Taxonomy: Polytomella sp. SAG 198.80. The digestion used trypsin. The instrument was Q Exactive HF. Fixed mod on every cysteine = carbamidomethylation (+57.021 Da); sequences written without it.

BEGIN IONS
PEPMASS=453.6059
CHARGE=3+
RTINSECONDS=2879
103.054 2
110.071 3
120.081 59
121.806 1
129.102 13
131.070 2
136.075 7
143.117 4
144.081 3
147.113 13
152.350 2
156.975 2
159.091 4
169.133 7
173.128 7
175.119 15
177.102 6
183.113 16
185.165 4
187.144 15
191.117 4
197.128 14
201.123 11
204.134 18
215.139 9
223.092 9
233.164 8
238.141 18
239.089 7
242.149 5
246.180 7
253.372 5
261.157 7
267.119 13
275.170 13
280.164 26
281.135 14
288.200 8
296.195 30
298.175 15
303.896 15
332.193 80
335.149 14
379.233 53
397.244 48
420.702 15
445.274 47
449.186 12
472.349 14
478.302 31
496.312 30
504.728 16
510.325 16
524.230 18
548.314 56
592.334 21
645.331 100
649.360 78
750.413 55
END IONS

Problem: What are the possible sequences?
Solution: {"VPVTVITGFLGAGK": "99%"}

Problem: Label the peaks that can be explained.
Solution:
ion	m/z
imm. F	120.081
y1-H2O+	129.102
y1+	147.113
a2+	169.133
internal VT-CO	173.128
internal VT-H2O	183.113
internal IT-CO	187.144
b2+	197.128
internal VT	201.123
y2+	204.134
internal IT	215.139
internal FL-CO	233.164
internal LGA	242.149
internal FL	261.157
y3+	275.170
internal PVT-H2O	280.164
b3+	296.195
internal PVT	298.175
y4+	332.193
b4-H2O+	379.233
b4+	397.244
y5+	445.274
b5-H2O+	478.302
b5+	496.312
internal PVTVI	510.325
y7+	649.360
y8+	750.413